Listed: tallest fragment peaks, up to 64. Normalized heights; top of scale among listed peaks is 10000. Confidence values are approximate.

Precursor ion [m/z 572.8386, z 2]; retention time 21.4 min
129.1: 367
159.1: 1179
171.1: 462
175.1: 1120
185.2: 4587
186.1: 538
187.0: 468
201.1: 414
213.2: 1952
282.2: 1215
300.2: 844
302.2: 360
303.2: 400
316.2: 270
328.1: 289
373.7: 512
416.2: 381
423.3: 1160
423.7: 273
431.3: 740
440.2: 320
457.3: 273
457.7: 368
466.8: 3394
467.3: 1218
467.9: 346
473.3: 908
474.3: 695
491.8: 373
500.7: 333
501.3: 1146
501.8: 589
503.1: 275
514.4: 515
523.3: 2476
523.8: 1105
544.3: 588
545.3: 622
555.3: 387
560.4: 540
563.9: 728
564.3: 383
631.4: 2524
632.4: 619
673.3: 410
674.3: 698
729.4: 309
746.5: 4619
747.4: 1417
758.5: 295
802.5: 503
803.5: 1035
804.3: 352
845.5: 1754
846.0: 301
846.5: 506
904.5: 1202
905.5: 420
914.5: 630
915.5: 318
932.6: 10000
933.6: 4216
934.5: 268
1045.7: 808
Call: VLSVDAEKKR
Certainty: 99%
Modifications: none
Molecular formula: C49H89N15O16
Mass error: +1.3 ppm
Cleavages seen: 9 of 9
Assignments:
129.1: 367 "?"
159.1: 1179 "?"
171.1: 462 "?"
175.1: 1120 "y1"
185.2: 4587 "a2"
186.1: 538 "?"
187.0: 468 "?"
201.1: 414 "?"
213.2: 1952 "b2"
282.2: 1215 "b3-H2O"
300.2: 844 "b3"
302.2: 360 "?"
303.2: 400 "y2"
316.2: 270 "y5++"
328.1: 289 "?"
373.7: 512 "?"
416.2: 381 "?"
423.3: 1160 "y7++"
423.7: 273 "?"
431.3: 740 "y3"
440.2: 320 "?"
457.3: 273 "?"
457.7: 368 "?"
466.8: 3394 "y8++"
467.3: 1218 "?"
467.9: 346 "?"
473.3: 908 "?"
474.3: 695 "?"
491.8: 373 "?"
500.7: 333 "?"
501.3: 1146 "?"
501.8: 589 "?"
503.1: 275 "?"
514.4: 515 "b5"
523.3: 2476 "y9++"
523.8: 1105 "?"
544.3: 588 "?"
545.3: 622 "?"
555.3: 387 "?"
560.4: 540 "y4"
563.9: 728 "p-H2O++"
564.3: 383 "?"
631.4: 2524 "y5"
632.4: 619 "y5 13C"
673.3: 410 "?"
674.3: 698 "?"
729.4: 309 "y6-NH3"
746.5: 4619 "y6"
747.4: 1417 "y6 13C"
758.5: 295 "?"
802.5: 503 "?"
803.5: 1035 "?"
804.3: 352 "?"
845.5: 1754 "y7"
846.0: 301 "?"
846.5: 506 "?"
904.5: 1202 "?"
905.5: 420 "?"
914.5: 630 "y8-H2O"
915.5: 318 "?"
932.6: 10000 "y8"
933.6: 4216 "y8 13C"
934.5: 268 "?"
1045.7: 808 "y9"

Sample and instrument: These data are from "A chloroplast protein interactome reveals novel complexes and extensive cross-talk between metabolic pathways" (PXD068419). Material from Chlamydomonas reinhardtii was analysed. The sample: material: cells; genotype: expressing Venus-3xFLAG-tagged chloroplast protein; treatment: anti-FLAG affinity purification; medium: TP medium, air bubbling, 150 umol photons m-2 s-1 light; extract: FLAG pull-down eluate, in-gel tryptic digest. Proteolytic enzyme: trypsin. The peptides were measured on Orbitrap Fusion Lumos. Fragment masses are of low resolution, good to about 0.5 m/z.